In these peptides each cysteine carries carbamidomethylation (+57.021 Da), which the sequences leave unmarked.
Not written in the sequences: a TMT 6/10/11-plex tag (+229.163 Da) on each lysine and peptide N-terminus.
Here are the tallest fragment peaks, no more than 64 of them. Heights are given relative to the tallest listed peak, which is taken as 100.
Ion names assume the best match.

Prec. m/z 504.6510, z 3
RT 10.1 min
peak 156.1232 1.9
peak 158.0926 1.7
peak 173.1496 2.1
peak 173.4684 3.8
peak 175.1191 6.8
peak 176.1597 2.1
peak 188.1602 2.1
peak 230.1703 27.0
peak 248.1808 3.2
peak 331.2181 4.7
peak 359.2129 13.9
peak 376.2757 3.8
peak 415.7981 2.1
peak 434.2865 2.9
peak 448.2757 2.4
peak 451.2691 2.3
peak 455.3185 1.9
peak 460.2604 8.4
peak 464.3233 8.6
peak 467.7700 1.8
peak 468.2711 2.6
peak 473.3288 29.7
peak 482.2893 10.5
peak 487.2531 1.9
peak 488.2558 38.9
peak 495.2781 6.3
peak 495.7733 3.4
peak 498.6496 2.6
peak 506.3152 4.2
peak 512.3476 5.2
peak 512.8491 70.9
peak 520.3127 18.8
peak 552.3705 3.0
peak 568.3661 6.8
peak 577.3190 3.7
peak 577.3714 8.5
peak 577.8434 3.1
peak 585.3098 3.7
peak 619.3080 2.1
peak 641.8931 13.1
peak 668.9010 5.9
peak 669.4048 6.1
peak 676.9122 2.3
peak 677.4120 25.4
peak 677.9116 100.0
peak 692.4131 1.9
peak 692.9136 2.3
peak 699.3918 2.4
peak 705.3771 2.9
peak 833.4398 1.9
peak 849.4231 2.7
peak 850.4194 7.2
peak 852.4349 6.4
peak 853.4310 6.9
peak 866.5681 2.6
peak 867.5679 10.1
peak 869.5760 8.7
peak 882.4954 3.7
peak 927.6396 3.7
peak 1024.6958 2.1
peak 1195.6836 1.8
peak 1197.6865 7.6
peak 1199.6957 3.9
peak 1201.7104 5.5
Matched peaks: {"y1 +K": 376.2757, "y2 +P": 473.3288, "y3^2+ +K": 415.7981, "y4 +P": 927.6396, "y4^2+": 464.3233, "y5 +P": 1024.6958, "y5^2+": 512.8491, "y6^2+ +E": 577.3714, "b1 +E": 359.2129, "b2 +E": 488.2558, "b3 +P": 585.3098, "b5^2+ +PK": 520.3127, "y2-H2O": 455.3185, "y6-H2O^2+": 568.3661, "a1": 331.2181, "a2": 460.2604, "precursor-H2O^3+": 498.6496, "internal-PPK": 552.3705, "whole tag": 230.1703}
Top hit: EEPPKPK (0.99)
Precursor mass error: -1.1 ppm; Share of listed intensity explained: 46%; Protein match: Uncharacterized protein (CTHT_0029880, G0S8H3); Protein's organism: Chaetomium thermophilum; Precursor neutral mass: 1510.931 Da; Residues whose order the peaks leave open: none

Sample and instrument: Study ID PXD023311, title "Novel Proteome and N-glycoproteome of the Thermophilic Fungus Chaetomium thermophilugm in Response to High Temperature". Source organism: Thermochaetoides thermophila. Conditions of this sample: strain: CGMCC 3.17990; material: mycelium; medium: CCM medium; time: 3 days growth; temperature: 30, 50 and 55 °C mixed in one TMT set; fraction: 15. The proteins underwent trypsin digestion. Acquisition details: instrument Q Exactive Plus, fragmentation HCD.